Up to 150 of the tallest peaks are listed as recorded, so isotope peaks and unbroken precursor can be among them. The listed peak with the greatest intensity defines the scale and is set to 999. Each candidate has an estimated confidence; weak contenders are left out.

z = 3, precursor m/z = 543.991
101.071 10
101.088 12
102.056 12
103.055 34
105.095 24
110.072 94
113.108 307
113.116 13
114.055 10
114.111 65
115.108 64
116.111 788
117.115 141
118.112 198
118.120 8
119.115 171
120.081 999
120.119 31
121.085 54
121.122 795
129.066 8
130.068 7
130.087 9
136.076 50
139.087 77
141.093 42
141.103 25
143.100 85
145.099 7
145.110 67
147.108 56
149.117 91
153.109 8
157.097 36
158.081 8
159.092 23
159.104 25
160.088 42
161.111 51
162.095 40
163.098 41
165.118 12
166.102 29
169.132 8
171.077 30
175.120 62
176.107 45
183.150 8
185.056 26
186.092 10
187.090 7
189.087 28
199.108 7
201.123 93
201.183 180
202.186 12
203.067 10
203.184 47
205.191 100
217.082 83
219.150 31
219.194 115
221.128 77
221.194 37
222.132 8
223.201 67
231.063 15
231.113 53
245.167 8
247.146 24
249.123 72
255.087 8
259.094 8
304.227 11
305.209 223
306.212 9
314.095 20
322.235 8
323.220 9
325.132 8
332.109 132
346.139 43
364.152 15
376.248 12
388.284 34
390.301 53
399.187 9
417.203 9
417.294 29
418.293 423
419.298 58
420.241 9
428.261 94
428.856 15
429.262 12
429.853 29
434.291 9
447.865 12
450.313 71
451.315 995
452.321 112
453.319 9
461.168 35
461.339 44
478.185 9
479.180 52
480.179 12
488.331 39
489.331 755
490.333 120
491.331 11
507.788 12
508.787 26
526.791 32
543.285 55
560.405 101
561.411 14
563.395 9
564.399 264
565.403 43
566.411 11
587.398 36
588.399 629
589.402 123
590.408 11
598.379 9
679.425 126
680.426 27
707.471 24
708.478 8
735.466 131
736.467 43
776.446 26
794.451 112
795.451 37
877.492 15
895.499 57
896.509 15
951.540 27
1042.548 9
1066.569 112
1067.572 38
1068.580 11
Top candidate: [iTRAQ8plex]-LAVFTDDIK[iTRAQ8plex]
Est. probability: 99%
Runners-up: none found
Modifications: an iTRAQ 8-plex tag on the N-terminus and an iTRAQ 8-plex tag on K9
Bond coverage: 8 of 8
Protein's organism: Acanthochromis polyacanthus
Peak identities: 113.108 reporter ion, 113.116 reporter ion, 114.111 reporter ion, 115.108 reporter ion, 116.111 reporter ion, 117.115 reporter ion, 118.112 reporter ion, 118.120 reporter ion, 119.115 reporter ion, 120.119 reporter ion, 121.122 reporter ion, 189.087 internal TD-28, 217.082 internal TD, 221.128 internal FT-28, 222.132 internal FT-28 iso1, 231.113 internal FT-18, 249.123 internal FT, 305.209 cleaved tag, 306.212 cleaved tag iso1, 314.095 internal TDD-18, 332.109 internal TDD, 390.301 a1, 418.293 b1, 419.298 b1 iso1, 434.291 y1-17, 451.315 y1, 452.321 y1 iso1, 461.339 a2, 489.331 b2, 490.333 b2 iso1, 560.405 a3, 561.411 a3 iso1, 564.399 y2, 565.403 y2 iso1, 566.411 y2 iso2, 588.399 b3, 589.402 b3 iso1, 590.408 b3 iso2, 679.425 y3, 680.426 y3 iso1, 707.471 a4, 708.478 a4 iso1, 735.466 b4, 736.467 b4 iso1, 776.446 y4-18, 794.451 y4, 795.451 y4 iso1, 877.492 y5-18, 895.499 y5, 896.509 y5 iso1, 951.540 b6, 1066.569 b7, 1067.572 b7 iso1, 1068.580 b7 iso2

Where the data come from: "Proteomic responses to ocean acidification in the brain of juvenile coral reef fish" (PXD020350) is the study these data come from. The biological source of the sample is Acanthochromis polyacanthus. The sample: material: whole brain; time: juvenile, 5 weeks old; extract: protein, tryptic peptides, SCX fractionated; mixed channels: control and elevated CO2 (short-term, long-term, inter-generational) for sensitive and tolerant parental phenotypes. Proteins were cut into peptides with trypsin. Spectra from Q Exactive HF.